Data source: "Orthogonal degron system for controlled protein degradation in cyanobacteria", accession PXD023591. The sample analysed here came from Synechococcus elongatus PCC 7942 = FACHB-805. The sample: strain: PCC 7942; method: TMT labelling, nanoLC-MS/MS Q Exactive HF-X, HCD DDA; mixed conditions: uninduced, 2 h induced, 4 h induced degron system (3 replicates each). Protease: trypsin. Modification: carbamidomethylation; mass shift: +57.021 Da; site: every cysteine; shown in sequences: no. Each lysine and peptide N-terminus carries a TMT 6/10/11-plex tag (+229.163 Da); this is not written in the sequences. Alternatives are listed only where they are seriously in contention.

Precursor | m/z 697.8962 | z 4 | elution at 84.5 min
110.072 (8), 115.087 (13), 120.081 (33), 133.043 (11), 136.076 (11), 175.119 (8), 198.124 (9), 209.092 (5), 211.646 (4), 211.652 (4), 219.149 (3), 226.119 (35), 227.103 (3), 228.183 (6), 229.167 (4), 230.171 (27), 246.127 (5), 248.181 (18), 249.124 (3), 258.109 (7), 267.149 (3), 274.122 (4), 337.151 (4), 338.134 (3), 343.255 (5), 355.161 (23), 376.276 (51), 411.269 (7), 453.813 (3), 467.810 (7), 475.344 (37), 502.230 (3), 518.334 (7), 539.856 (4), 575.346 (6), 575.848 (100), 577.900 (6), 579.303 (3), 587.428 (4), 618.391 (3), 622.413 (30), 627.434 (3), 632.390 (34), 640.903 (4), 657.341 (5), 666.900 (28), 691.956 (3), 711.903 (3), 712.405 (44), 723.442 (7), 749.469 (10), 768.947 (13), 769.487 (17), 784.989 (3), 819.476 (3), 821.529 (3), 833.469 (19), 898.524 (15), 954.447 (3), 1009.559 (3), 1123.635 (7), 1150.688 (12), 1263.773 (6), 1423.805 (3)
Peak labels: 120.081 (imm F); 133.043 (imm C(cam)); 136.076 (imm Y); 198.124 (int PQ-CO); 209.092 (int EP-H2O); 226.119 (int PQ); 227.103 (int EP); 230.171 (whole tag); 246.127 (int LC-CO); 258.109 (int QE); 274.122 (int LC); 337.151 (int EPQ-H2O); 355.161 (int EPQ); 376.276 (y1); 411.269 (b3++); 467.810 (b4++); 475.344 (y2); 502.230 (int DLCL); 518.334 (b5++); 575.848 (b6++); 587.428 (b1); 622.413 (y3); 632.390 (b7++); 712.405 (b8++); 768.947 (b9++); 769.487 (y4); 821.529 (b3); 833.469 (b10++); 898.524 (y5); 1009.559 (y6-NH3); 1123.635 (y7); 1150.688 (b6); 1263.773 (b7); 1423.805 (b8)
Sequences that fit:
1) KYALTDLCLEPQEFFVK [0.99]
Elemental formula: C122[13C]12H209N24[15N]3O34S
Theoretical neutral mass: 2787.5490 Da
Precursor error: +2.4 ppm
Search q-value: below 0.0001